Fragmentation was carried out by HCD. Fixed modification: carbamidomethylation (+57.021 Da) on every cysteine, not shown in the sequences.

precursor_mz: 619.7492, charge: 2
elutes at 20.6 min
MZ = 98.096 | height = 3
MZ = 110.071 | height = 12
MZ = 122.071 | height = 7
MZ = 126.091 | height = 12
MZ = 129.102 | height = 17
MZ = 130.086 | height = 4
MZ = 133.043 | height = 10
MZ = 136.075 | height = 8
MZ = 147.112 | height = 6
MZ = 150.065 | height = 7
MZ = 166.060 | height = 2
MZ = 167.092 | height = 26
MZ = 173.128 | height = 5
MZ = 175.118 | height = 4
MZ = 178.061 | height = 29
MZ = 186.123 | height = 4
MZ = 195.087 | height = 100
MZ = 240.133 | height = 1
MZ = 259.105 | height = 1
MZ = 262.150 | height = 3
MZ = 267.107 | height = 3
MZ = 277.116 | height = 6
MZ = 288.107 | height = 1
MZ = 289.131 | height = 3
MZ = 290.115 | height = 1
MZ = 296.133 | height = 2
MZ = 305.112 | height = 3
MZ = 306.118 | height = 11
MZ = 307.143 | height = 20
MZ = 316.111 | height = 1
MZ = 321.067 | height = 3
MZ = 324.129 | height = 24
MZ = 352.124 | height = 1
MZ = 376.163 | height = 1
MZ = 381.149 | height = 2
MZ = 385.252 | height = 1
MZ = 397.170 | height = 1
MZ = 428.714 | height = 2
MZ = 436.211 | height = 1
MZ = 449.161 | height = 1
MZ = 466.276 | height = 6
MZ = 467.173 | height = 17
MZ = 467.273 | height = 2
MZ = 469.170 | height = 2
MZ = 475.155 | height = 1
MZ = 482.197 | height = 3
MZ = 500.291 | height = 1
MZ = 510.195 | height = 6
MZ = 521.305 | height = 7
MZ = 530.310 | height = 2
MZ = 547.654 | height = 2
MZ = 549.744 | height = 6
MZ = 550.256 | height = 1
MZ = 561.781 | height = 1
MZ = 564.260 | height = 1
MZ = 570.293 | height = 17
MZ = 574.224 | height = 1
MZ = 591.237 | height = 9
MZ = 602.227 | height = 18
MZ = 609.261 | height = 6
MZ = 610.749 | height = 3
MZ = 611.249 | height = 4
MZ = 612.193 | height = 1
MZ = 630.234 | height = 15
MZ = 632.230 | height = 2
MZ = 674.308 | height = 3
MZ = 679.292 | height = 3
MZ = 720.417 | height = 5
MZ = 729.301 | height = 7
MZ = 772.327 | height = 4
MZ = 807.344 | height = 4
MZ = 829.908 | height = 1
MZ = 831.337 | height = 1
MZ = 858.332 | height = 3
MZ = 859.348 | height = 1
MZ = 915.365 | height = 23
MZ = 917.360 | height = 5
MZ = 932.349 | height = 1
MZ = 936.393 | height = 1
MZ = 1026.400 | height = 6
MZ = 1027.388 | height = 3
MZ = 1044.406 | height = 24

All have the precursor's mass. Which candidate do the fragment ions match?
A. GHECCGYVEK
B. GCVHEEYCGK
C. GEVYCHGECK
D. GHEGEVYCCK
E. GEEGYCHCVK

It is D, GHEGEVYCCK.

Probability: 99%
Annotation: y1 147.11, y2 307.14, y3 467.17, y4 630.23, y5 729.30, y7 915.37, y8 1044.41, y9²⁺ 591.24, b2 195.09, b3 324.13, b4 381.15, b5 510.20, b6 609.26, b7 772.33, b8 932.35, y1-H2O 129.10, y1-NH3 130.09, y2-H2O 289.13, y2-NH3 290.12, y3-H2O 449.16, y8-H2O 1026.40, y8-NH3 1027.39, b3-H2O 306.12, a2 167.09, a3 296.13, a5 482.20, p-H2O²⁺ 610.75, internal HE 267.11, internal EGE 316.11, internal CC 321.07, immonium H 110.07, immonium C(cam) 133.04, immonium Y 136.08, p-H2O²⁺ 13C 611.25